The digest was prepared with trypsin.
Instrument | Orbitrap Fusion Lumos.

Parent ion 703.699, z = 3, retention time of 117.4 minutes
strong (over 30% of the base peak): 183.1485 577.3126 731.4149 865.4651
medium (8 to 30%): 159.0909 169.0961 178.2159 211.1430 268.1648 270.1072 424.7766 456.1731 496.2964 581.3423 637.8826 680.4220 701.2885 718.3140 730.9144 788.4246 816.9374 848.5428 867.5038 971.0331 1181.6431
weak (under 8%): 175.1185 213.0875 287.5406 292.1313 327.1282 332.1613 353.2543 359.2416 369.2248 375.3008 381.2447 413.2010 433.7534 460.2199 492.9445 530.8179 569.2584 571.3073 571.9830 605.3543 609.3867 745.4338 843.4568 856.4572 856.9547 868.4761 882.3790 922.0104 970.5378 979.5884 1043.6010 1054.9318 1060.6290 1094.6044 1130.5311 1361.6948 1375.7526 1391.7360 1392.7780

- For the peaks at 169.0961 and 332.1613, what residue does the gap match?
  For a gap of 163.0652, the match is tyrosine (Y), with residue mass 163.0633.

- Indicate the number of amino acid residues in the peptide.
  The peptide has 19 residues.

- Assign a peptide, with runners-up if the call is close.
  {"PAYQGSNPISDIWAIHALR": "very high"}

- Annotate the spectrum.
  {"175.1185": "y1", "359.2416": "y3", "496.2964": "y4", "609.3867": "y5", "680.4220": "y6", "433.7534": "y7(2+)", "979.5884": "y8", "1094.6044": "y9", "1181.6431": "y10", "169.0961": "b2", "332.1613": "b3", "460.2199": "b4", "718.3140": "b7", "1130.5311": "b11", "788.4246": "y14-NH3(2+)", "816.9374": "y15-NH3(2+)", "701.2885": "b7-NH3", "413.2010": "int. PISD", "159.0909": "imm(W)"}